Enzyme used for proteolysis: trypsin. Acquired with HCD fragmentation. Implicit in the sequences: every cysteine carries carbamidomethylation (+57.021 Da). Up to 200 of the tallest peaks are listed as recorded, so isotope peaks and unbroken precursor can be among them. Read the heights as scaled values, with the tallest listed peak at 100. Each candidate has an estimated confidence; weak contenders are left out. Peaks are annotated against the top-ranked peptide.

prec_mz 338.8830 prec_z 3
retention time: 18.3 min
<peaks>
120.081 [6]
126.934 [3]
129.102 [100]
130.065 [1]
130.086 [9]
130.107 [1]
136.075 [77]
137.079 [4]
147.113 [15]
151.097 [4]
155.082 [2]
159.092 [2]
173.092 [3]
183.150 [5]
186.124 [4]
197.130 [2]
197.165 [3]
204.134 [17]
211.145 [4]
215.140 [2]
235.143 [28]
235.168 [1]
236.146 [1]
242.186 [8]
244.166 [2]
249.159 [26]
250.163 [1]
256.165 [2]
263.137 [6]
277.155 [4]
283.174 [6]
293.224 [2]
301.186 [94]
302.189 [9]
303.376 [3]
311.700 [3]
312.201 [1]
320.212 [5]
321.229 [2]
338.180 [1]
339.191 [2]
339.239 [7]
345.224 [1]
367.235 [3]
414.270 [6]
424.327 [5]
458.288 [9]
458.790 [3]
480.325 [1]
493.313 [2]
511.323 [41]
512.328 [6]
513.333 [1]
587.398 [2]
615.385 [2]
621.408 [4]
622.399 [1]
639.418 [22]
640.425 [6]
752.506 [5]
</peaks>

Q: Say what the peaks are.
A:
ion	m/z
y1	147.113
y2	204.134
y3	301.186
y3²⁺	151.097
y4	414.270
y5	511.323
y5²⁺	256.165
y6	639.418
y6²⁺	320.212
y7	752.506
y8²⁺	458.288
b2	263.137
y1-H2O	129.102
y1-NH3	130.086
y2-H2O	186.124
y3-H2O	283.174
y6-NH3²⁺	311.700
a2	235.143
internal PG	155.082
internal PL-CO	183.150
internal PL	211.145
internal LK	242.186
internal YL-CO	249.159
internal YL	277.155
internal LKP	339.239
immonium Y	136.075
y1-H2O M+1	130.107
immonium Y M+1	137.079
a2 M+1	236.146
internal YL-CO M+1	250.163
y3 M+1	302.189
y6-NH3²⁺ M+1	312.201
y8²⁺ M+1	458.790
y5 M+1	512.328
y5 M+2	513.333
y6 M+1	640.425

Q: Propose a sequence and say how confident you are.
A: VYLKPLPGK
ID confidence: confident, 99%
Not ruled out: none

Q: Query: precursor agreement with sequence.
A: The calculated value is m/z 338.8831, and the resulting error is -0.2 ppm.

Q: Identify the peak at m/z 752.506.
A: Peak at m/z 752.506, assigned y7: the last 7 residues (LKPLPGK), charge 1+.

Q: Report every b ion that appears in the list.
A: b2.

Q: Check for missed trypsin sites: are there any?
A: Zero.